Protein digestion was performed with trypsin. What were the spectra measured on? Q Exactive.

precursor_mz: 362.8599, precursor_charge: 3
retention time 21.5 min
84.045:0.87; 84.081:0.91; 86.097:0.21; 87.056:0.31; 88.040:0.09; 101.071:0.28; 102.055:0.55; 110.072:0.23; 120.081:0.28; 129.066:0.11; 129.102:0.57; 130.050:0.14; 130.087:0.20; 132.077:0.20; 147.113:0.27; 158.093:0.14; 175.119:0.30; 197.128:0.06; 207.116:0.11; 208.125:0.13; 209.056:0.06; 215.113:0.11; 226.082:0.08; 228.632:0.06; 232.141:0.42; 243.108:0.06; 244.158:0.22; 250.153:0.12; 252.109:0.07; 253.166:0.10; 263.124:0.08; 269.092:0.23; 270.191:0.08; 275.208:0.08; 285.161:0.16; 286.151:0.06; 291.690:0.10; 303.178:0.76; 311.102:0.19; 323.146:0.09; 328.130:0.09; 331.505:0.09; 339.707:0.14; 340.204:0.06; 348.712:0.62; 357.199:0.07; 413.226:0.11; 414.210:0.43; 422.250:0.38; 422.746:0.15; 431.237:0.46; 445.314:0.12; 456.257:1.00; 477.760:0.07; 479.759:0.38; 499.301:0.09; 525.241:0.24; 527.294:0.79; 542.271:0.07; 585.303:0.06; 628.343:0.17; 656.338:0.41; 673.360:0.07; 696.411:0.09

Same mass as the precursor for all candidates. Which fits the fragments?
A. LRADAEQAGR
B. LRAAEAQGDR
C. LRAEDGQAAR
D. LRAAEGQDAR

Best fit: A
Matched b and y ions: 9 for A, 2 for B, 3 for C and 2 for D.

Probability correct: 99%
Peak assignments: 84.05 (immonium E-H2O) | 86.10 (immonium L/I) | 88.04 (immonium D) | 101.07 (immonium Q) | 102.06 (immonium E) | 158.09 (y(1)-NH3) | 175.12 (y(1)) | 215.11 (y(2)-NH3) | 228.63 (b(4)²⁺) | 232.14 (y(2)) | 253.17 (b(2)-NH3) | 270.19 (b(2)) | 286.15 (y(3)-NH3) | 303.18 (y(3)) | 413.23 (y(4)-H2O) | 414.21 (y(4)-NH3) | 431.24 (y(4)) | 456.26 (b(4)) | 499.30 (a(5)) | 527.29 (b(5)) | 542.27 (y(5)-H2O) | 628.34 (a(6)) | 656.34 (b(6))